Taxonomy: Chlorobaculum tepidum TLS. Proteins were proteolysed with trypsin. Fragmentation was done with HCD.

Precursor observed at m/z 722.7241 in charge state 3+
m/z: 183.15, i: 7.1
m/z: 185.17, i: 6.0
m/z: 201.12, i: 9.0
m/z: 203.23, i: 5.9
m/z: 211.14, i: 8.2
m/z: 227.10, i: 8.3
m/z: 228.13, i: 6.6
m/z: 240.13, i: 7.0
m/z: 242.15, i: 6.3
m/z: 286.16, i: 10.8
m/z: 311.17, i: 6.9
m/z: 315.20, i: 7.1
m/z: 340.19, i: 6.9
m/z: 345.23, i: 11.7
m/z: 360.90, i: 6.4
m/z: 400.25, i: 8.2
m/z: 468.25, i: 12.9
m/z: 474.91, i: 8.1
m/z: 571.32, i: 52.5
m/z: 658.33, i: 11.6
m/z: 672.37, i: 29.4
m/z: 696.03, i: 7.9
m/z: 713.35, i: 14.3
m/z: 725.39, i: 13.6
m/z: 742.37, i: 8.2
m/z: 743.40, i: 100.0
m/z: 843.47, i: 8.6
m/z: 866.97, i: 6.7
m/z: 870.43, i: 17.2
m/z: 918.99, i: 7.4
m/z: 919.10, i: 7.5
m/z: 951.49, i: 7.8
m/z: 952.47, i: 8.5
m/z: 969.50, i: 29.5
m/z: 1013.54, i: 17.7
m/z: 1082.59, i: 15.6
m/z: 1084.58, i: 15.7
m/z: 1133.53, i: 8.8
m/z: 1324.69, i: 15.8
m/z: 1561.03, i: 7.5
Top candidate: [-17.0265]-QKYPELQVIAGNVATPEAVR
Match probability: 99%
Modified residues: cyclisation to pyroglutamate on the N-terminus
Calculated monoisotopic mass: 2165.1481 Da
Precursor mass error: +1.1 ppm
Intensity explained: 72%
Cleavages seen: 11 of 19
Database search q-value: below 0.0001
From protein: Inosine-5'-monophosphate dehydrogenase (guaB, Q8KCW4)
Order not fixed by the main ion series: Q1-K2, Y3-L6, G11-N12, P16-E17, A18-R20
What each peak is:
ion	m/z
internal PE	227.10
internal QV	228.13
b2	240.13
internal LQ	242.15
y5++	286.16
internal PEL	340.19
y3	345.23
internal PELQ	468.25
y5	571.32
y6	672.37
y7-H2O	725.39
b6	742.37
y7	743.40
b7	870.43
b8-H2O	951.49
b8-NH3	952.47
b8	969.50
y10	1013.54
b9	1082.59
y11	1084.58
b12	1324.69